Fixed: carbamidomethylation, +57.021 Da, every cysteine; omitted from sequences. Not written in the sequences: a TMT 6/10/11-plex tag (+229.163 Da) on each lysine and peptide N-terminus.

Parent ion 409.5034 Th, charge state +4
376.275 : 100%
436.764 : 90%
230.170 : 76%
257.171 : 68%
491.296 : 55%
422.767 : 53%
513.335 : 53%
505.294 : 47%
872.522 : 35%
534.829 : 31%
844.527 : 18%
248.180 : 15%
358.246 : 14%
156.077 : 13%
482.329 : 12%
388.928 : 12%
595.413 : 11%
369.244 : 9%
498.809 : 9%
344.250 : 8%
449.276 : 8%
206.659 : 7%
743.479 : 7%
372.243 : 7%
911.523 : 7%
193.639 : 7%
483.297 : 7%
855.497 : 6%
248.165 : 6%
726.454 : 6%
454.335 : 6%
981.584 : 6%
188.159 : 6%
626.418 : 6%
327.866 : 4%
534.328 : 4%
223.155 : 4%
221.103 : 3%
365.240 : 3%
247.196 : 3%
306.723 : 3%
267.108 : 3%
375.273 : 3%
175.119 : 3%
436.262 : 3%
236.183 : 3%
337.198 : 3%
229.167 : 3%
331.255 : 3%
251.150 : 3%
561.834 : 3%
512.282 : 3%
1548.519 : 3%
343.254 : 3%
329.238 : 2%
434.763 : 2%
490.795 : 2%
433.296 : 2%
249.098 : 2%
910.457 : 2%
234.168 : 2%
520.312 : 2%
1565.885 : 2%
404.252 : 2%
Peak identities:
- b(1)²⁺, 193.639
- int. HI-CO, 223.155
- tag ion, 230.170
- int. EH-H2O, 249.098
- int. HI, 251.150
- y(2)²⁺, 257.171
- int. EH, 267.108
- b(3)²⁺, 306.723
- b(6)³⁺, 337.198
- b(4)²⁺, 372.243
- y(1), 376.275
- b(5)²⁺, 436.764
- b(2)-NH3, 482.329
- b(6)²⁺, 505.294
- y(6)²⁺, 512.282
- y(2), 513.335
- b(7)²⁺, 561.834
- b(3)-NH3, 595.413
- y(3), 626.418
- b(4)-NH3, 726.454
- b(4), 743.479
- a(5), 844.527
- b(5)-NH3, 855.497
- b(5), 872.522
Peptide: RILMEHIHK
Probability: 99%
PTMs: only the fixed ones
Formula: C68[13C]8H129N19[15N]2O16S
Monoisotopic mass: 1633.9856 Da
Precursor error: -0.7 ppm
Share of listed intensity explained: 63%
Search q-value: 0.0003
Source protein: Large ribosomal subunit protein eL19 (RPL19, P84098)

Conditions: The origin of the sample is Homo sapiens. Experimental condition: material: lung tissue; clinical group: never-smoker lung adenocarcinoma without EGFR or ALK alteration; extract: tryptic peptides, high-pH reversed-phase fraction, global proteome; fraction: 22. Cleavage enzyme: trypsin. The instrument in this experiment was Q Exactive; ions were fragmented by HCD.